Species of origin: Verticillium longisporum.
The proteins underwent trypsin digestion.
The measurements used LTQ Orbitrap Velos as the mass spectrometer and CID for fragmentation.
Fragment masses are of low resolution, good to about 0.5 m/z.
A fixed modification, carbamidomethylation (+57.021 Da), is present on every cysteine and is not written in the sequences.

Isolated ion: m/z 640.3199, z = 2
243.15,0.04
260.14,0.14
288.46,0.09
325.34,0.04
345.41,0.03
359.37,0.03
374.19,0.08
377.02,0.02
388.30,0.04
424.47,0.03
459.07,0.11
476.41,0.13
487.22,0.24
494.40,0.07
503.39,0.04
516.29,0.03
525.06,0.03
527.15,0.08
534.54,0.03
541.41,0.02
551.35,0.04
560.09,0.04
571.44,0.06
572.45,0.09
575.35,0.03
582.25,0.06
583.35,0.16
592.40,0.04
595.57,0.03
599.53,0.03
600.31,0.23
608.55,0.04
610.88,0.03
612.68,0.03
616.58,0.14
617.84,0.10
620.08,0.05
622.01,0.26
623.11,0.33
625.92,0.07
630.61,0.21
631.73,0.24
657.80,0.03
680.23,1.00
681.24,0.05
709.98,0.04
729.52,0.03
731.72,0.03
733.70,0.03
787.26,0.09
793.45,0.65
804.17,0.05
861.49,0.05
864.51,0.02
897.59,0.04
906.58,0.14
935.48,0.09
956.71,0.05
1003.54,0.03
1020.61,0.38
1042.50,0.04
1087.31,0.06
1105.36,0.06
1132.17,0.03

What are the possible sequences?
VCNLIGM(ox)MGLR (98%)

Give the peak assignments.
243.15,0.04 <?>
260.14,0.14 <b2>
288.46,0.09 <?>
325.34,0.04 <?>
345.41,0.03 <?>
359.37,0.03 <?>
374.19,0.08 <b3>
377.02,0.02 <?>
388.30,0.04 <?>
424.47,0.03 <?>
459.07,0.11 <?>
476.41,0.13 <y4>
487.22,0.24 <b4>
494.40,0.07 <?>
503.39,0.04 <?>
516.29,0.03 <?>
525.06,0.03 <?>
527.15,0.08 <?>
534.54,0.03 <?>
541.41,0.02 <?>
551.35,0.04 <?>
560.09,0.04 <?>
571.44,0.06 <?>
572.45,0.09 <a5>
575.35,0.03 <?>
582.25,0.06 <b5-H2O>
583.35,0.16 <b5-NH3>
592.40,0.04 <?>
595.57,0.03 <?>
599.53,0.03 <?>
600.31,0.23 <b5>
608.55,0.04 <?>
610.88,0.03 <?>
612.68,0.03 <?>
616.58,0.14 <?>
617.84,0.10 <?>
620.08,0.05 <?>
622.01,0.26 <?>
623.11,0.33 <y5>
625.92,0.07 <?>
630.61,0.21 <?>
631.73,0.24 <?>
657.80,0.03 <?>
680.23,1.00 <y6>
681.24,0.05 <y6 isotope>
709.98,0.04 <?>
729.52,0.03 <?>
731.72,0.03 <?>
733.70,0.03 <?>
787.26,0.09 <?>
793.45,0.65 <y7>
804.17,0.05 <?>
861.49,0.05 <?>
864.51,0.02 <?>
897.59,0.04 <?>
906.58,0.14 <y8>
935.48,0.09 <b8>
956.71,0.05 <?>
1003.54,0.03 <y9-NH3>
1020.61,0.38 <y9>
1042.50,0.04 <?>
1087.31,0.06 <?>
1105.36,0.06 <?>
1132.17,0.03 <?>

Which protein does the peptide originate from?
Peptidase S53 domain-containing protein (BN1723_007739, A0A0G4NMT9), residues 415 to 425; it is shared, with other genes numbering 4.